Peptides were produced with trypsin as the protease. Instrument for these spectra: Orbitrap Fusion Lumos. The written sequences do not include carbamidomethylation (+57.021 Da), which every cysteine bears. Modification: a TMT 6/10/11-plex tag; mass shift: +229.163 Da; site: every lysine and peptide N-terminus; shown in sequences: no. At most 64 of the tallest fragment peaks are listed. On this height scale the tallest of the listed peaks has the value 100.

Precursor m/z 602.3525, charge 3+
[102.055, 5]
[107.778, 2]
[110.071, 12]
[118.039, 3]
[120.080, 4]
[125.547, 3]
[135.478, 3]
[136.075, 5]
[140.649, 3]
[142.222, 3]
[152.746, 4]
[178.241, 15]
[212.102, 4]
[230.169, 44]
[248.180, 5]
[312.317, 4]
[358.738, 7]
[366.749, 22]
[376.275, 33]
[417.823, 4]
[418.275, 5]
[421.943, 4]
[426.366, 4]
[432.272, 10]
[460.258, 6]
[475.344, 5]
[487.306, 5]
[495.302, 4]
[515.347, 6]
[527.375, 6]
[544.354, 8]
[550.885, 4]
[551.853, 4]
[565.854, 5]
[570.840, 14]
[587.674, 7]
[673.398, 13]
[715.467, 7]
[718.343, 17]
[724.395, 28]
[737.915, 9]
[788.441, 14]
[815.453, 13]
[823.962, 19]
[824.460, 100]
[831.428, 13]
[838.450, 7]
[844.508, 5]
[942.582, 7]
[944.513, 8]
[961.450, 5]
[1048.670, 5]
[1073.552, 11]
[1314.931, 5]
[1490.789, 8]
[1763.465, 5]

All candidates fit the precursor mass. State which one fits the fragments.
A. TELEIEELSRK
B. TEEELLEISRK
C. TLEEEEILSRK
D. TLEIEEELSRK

B
Matches (b and y ions) = 7 for A, 10 for B, 5 for C and 5 for D.

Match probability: 0.99
Explained peaks: 102.055 Imm-E, 230.169 tag ion, 366.749 y4(2+), 376.275 y1, 460.258 b2, 515.347 y2-17, 544.354 y7(2+), 673.398 y9(2+), 715.467 y4-17, 718.343 b4, 737.915 y10(2+), 831.428 b5, 844.508 y5-17, 944.513 b6, 1073.552 b7